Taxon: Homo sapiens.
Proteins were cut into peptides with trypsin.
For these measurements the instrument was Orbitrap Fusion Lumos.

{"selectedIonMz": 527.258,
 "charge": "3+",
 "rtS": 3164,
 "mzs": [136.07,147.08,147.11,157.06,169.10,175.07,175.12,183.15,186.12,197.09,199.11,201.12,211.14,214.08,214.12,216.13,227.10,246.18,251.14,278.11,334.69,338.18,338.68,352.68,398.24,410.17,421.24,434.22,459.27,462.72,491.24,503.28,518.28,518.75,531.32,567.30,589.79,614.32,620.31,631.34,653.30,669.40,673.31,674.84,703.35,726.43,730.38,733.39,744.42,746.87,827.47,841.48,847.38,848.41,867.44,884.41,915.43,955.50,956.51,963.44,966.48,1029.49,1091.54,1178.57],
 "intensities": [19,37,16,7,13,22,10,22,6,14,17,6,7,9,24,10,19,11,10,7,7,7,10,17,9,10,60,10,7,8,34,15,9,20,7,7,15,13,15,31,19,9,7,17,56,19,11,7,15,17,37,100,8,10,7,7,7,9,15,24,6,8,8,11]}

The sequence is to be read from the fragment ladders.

A precursor at m/z 527.258 with charge 3+ means a neutral mass of 1578.752 Da.

We read the y series from the C-terminus, starting from water plus a proton (19.018):
y1 147.11: +128.09 = K
y2 246.18: +99.07 = V
y 620.31: +374.13 = an unresolved gap
y 733.39: +113.08 = L/I
y 848.41: +115.02 = D
y 963.44: +115.03 = D
y 1091.54: +128.10 = K
y 1178.57: +87.03 = S
Remaining mass between the last y ion and MH+: 401.19 = an unresolved gap

For the b series, read from the N-terminus and start from a proton (1.007):
b2 175.07: +174.06 = perhaps S + S
b 847.38: +672.31 = an unresolved gap

Between the cleavages of b 175.07 and y 1178.57, by the precursor mass: 227.13 = a mass that would fit A + R, or L/I + N, or Q + V

Together the steps give [174.06][227.13]SKDDL[374.13]VK, with each open stretch written as its mass. L is written for L/I.

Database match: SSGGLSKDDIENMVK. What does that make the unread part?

174.06 Da is SS, whose residues add up to 174.064.
227.13 Da is GGL, whose residues add up to 227.127.
374.13 Da is ENM, whose residues add up to 374.126.
The peptide's calculated mass is 1578.756 Da.

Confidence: 0.99
Fragment matches: 147.08 = a2, 147.11 = y1, 157.06 = b2-H2O, 175.07 = b2, 214.08 = b3-H2O, 246.18 = y2, 589.79 = y10(2+), 620.31 = y5, 674.84 = y12(2+), 703.35 = y13(2+), 733.39 = y6, 746.87 = y14(2+), 847.38 = b9, 848.41 = y7, 963.44 = y8, 1091.54 = y9, 1178.57 = y10